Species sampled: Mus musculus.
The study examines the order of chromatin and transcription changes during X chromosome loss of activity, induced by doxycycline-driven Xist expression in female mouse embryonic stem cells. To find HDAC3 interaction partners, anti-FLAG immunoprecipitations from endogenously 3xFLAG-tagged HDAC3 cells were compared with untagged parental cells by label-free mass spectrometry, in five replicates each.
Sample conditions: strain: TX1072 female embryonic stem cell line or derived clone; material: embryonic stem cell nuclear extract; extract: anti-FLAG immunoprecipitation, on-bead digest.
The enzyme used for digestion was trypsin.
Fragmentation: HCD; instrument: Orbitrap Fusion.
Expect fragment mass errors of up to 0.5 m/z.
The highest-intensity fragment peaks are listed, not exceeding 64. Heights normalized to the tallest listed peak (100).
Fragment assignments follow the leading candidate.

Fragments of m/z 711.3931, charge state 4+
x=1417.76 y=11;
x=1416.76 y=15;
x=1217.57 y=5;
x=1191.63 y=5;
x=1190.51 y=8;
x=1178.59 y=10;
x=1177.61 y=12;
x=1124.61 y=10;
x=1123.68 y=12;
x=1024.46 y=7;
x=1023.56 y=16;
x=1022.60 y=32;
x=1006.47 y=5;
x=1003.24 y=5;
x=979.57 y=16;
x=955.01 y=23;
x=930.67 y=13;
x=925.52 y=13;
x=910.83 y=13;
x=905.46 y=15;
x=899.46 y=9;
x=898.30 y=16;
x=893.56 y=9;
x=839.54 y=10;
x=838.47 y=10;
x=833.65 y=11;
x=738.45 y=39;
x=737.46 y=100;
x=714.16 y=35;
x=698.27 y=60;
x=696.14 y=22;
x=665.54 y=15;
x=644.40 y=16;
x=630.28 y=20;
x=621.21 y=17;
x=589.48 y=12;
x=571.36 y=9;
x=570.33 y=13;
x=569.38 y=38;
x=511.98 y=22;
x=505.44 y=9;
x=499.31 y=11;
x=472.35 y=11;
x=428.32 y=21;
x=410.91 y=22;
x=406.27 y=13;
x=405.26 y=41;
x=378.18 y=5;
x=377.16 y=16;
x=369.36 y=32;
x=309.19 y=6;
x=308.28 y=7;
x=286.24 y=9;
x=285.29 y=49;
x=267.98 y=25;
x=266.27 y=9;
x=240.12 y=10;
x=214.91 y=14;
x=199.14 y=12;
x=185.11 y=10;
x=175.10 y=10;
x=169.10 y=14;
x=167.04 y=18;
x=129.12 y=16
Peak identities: 175.10 is y1; 472.35 is y4; 569.38 is y5; 285.29 is y5 2+; 737.46 is y7; 369.36 is y7 2+; 838.47 is y8; 925.52 is y9; 1022.60 is y10; 511.98 is y10 2+; 665.54 is y13 2+; 714.16 is y14 2+; 833.65 is y17 2+; 698.27 is b7; 979.57 is b10; 1177.61 is b12; 589.48 is b12 2+; 1416.76 is b15; 1003.24 is b21 2+; 570.33 is y5 13C; 738.45 is y7 13C; 1023.56 is y10 13C; 1178.59 is b12 13C; 1417.76 is b15 13C
Leading candidate: TKPSNGLPPSPTPAAPPPLPSTPAPPVTR, probable
Molecular formula: C129H208N34O38
Calculated monoisotopic mass: 2841.5389 Da
Error: +1.6 ppm
Intensity explained: 52%
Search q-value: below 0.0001